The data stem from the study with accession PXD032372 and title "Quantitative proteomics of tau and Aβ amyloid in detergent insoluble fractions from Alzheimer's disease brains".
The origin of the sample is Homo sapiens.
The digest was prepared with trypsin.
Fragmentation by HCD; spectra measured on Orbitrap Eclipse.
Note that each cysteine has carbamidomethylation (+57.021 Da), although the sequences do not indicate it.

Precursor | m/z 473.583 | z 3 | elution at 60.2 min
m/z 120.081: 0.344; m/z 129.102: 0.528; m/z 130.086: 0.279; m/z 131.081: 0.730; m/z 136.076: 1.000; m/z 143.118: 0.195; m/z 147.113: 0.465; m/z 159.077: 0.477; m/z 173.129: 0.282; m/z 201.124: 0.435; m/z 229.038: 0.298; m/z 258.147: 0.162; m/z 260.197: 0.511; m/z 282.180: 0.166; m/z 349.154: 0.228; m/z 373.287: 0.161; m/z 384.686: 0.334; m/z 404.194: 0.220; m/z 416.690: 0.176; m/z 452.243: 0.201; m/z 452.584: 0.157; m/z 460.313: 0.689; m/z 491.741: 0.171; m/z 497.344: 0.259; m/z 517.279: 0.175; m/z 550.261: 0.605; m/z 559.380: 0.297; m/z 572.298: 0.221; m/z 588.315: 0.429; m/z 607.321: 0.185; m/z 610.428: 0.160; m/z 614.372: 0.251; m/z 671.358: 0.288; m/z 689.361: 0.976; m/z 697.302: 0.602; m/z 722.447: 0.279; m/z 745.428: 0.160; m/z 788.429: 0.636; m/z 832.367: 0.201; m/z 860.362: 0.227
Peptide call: TRYEM[+15.9949]YVSILK
Estimated probability: 0.99
Modifications: oxidation on M5; Bond coverage: 7 of 10; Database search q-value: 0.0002; Measured neutral mass: 1417.727 Da; Stretches of unproven order: T1-E4
Peak annotations:
- imm. Y, 136.076
- y4, 460.313
- b4, 550.261
- b5, 697.302
- y1-H2O, 129.102
- y2, 260.197
- y1, 147.113
- int SI, 201.124
- y5, 559.380
- int SI-CO, 173.129
- y1-NH3, 130.086
- y6, 722.447
- b5^2+, 349.154
- b6, 860.362
- y9-H2O^2+, 572.298
- b3-NH3, 404.194
- a6, 832.367
- y3, 373.287